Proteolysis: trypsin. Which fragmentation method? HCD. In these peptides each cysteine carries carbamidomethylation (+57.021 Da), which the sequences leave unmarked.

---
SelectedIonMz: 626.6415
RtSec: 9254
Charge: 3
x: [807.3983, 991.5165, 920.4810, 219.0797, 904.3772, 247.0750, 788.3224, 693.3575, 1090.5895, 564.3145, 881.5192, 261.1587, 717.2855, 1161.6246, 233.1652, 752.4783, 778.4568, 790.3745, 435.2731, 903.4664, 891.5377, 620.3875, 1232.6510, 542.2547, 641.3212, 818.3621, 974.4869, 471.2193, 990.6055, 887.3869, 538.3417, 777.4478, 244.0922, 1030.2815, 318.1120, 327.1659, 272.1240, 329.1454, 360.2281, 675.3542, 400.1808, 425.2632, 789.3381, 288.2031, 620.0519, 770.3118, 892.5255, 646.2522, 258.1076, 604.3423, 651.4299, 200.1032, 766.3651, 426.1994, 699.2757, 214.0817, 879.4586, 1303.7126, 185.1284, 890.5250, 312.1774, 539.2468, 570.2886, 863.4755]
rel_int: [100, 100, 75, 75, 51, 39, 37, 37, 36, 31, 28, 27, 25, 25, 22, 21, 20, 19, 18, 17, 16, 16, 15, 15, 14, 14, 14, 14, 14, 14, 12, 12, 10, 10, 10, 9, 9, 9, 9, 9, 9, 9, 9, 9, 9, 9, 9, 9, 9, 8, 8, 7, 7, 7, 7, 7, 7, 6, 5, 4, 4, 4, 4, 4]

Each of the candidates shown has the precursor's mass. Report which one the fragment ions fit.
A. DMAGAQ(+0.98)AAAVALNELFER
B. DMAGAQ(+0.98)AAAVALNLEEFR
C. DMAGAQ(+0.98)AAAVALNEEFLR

Which one? C, DMAGAQ(+0.98)AAAVALNEEFLR.

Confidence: 99%
Peak labels:
288.20: y2 +LR
435.27: y3 +F
564.31: y4 +E
693.36: y5 +E
807.40: y6 +N
920.48: y7 +L
991.52: y8 +A
1090.59: y9 +V
1161.62: y10 +A
1232.65: y11 +A
1303.71: y12 +A
247.08: b2 +DM
318.11: b3 +A
646.25: b7
717.29: b8 +A
788.32: b9 +A
887.39: b10 +V
675.35: y5-H2O
790.37: y6-NH3
903.47: y7-NH3
974.49: y8-NH3
699.28: b8-H2O
770.31: b9-H2O
219.08: a2
185.13: internal AL
200.10: internal AGA
233.17: internal FL-CO
244.09: internal NE
258.11: internal GAQ(+0.98)
261.16: internal FL
272.12: internal AQ(+0.98)A
329.15: internal AGAQ(+0.98)